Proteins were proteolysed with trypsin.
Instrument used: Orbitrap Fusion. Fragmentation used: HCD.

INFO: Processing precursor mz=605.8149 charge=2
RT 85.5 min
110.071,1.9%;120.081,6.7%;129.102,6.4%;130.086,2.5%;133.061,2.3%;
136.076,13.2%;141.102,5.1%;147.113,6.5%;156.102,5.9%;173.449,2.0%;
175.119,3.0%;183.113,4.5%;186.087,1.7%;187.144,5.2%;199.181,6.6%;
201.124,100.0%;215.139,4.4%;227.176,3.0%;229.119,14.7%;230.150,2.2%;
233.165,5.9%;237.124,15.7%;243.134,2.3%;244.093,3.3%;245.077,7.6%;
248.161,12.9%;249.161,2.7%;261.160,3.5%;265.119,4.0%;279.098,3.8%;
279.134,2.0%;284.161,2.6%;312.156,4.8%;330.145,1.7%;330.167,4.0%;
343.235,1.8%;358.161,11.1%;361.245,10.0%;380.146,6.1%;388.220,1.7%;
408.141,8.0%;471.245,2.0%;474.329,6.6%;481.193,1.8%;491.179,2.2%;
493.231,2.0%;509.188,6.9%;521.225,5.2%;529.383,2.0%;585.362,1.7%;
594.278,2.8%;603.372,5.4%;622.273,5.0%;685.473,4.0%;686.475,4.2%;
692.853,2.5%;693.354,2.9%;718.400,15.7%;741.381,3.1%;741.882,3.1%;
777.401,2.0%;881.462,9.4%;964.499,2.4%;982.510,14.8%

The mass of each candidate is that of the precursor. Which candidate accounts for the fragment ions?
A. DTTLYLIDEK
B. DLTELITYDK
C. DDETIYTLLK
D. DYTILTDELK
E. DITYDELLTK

The answer is E, DITYDELLTK.

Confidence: high
Labelled peaks: y1-H2O = 129.102, y1-NH3 = 130.086, immonium Y = 136.076, y1 = 147.113, IT-CO internal = 187.144, LL-CO internal = 199.181, a2 = 201.124, IT internal = 215.139, LL internal = 227.176, b2 = 229.119, y2-H2O = 230.150, TY-CO internal = 237.124, EL internal = 243.134, DE internal = 245.077, y2 = 248.161, TY internal = 265.119, YD internal = 279.098, b3-H2O = 312.156, b3 = 330.167, y3-H2O = 343.235, DEL internal = 358.161, y3 = 361.245, TYD internal = 380.146, YDE internal = 408.141, DELL internal = 471.245, y4 = 474.329, b4 = 493.231, TYDE internal = 509.188, YDEL internal = 521.225, y5-H2O = 585.362, y5 = 603.372, y6 = 718.400, y7 = 881.462, y8-H2O = 964.499, y8 = 982.510